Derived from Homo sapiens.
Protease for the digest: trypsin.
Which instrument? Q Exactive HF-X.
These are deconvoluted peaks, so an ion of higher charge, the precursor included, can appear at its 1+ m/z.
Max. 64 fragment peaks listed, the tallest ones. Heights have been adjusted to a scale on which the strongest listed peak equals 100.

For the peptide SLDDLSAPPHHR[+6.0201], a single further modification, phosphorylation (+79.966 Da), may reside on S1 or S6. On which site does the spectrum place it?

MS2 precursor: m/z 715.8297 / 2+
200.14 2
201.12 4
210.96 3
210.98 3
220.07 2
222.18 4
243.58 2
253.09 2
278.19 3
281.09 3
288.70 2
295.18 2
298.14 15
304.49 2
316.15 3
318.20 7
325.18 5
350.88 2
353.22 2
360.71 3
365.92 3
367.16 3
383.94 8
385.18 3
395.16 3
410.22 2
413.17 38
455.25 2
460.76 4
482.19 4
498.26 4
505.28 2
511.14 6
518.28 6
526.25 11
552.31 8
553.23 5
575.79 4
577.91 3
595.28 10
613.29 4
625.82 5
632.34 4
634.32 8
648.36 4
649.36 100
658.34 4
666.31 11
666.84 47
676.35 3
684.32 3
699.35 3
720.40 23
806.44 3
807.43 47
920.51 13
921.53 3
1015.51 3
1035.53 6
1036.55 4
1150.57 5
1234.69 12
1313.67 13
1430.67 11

The modification is assigned to S1: S[+79.9663]LDDLSAPPHHR[+6.0201]. S1 fits y7 at 807.43, y8 at 920.51 and y9 at 1035.53; the alternative, S6, fails to.

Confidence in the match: high, 99%
Peaks accounted for: 649.36: y5 | 807.43: y7 | 666.84: prec-H3PO4++ | 413.17: b4-H3PO4 | 720.40: y6 | 298.14: b3-H3PO4 | 920.51: y8 | 1430.67: prec | 526.25: b5-H3PO4 | 552.31: y4 | 318.20: y2 | 1035.53: y9 | 518.28: y9++ | 511.14: b4 | 1150.57: y10 | 1036.55: y9 M+1 | 632.34: y11++ | 613.29: b6-H3PO4 | 575.79: y10++ | 460.76: y8++ | 201.12: int(LS) | 360.71: y6++ | 684.32: b7-H3PO4 | 316.15: int(DLS) | 921.53: y8 M+1 | 281.09: b2 | 253.09: a2 | 455.25: y3